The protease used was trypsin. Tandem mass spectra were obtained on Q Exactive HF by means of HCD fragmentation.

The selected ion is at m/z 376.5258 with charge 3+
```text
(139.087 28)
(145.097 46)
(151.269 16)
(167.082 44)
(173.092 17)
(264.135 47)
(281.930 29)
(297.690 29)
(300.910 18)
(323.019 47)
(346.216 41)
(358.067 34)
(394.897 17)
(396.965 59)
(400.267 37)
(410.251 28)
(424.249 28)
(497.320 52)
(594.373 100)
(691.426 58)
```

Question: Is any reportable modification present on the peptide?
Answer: Yes, it bears phosphorylation on S3.

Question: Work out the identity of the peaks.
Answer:
  145.097 a(2)+
  173.092 b(2)+
  297.690 y(5)++
  346.216 y(6)++
  400.267 y(3)+
  497.320 y(4)+
  594.373 y(5)+
  691.426 y(6)+

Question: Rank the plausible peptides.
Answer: TAS(ph)PPPPPKR
Conf.: highly likely, 95%

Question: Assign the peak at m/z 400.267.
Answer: m/z 400.267 = y(3)+; the last 3 residues (PKR), charge 1+.

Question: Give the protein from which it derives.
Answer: Serine/arginine repetitive matrix protein 1 (SRRM1, Q8IYB3), residues 614 to 623.